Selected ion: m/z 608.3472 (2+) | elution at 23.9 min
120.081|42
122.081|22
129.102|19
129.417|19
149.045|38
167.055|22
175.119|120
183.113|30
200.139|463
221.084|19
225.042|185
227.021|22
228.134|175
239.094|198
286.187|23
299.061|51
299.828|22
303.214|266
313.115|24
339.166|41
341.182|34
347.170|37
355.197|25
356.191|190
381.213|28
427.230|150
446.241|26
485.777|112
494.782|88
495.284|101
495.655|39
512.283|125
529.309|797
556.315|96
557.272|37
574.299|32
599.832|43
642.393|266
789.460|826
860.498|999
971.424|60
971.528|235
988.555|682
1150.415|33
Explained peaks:
imm. F	120.081
y1	175.119
a2	200.139
b2	228.134
y2-NH3	286.187
y2	303.214
b3-NH3	339.166
internal QAF	347.170
internal PEK	355.197
b3	356.191
b4	427.230
y8-H2O++	485.777
y8++	494.782
y8++ isotope	495.284
y4-NH3	512.283
y4	529.309
b5-NH3	557.272
b5	574.299
p-NH3++	599.832
y5	642.393
y6	789.460
y7	860.498
y8-NH3	971.528
y8	988.555
Match: NLQAFIPEKR
Conf.: very high
Alternative assignments: none in contention
PTMs: none
Chemical formula: C55H90N16O15
Calculated mass: 1214.6772 Da
Share of listed intensity explained: 86%
Backbone bonds with an ion: 7 of 9
Protein match: Radial spokehead-like protein (SS50377_12445, V6LSA4)
Observed mass: 1214.680 Da
Order not shown by the fragments: N1-L2, P7-E8

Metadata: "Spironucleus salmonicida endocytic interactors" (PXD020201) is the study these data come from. Origin (species): Spironucleus salmonicida. Native anti-HA co-immunoprecipitation from wild-type and HA-CHC transgenic S. salmonicida trophozoites without cross-linking; SDS-PAGE, Instant blue staining, in-gel trypsin digestion; label-free LC-MS/MS on Orbitrap Fusion Lumos; Scaffold spectral-count filtering. Sample details: extract: native anti-HA co-immunoprecipitation eluate. Proteolysis was carried out with trypsin. Data were collected on Orbitrap Fusion Lumos.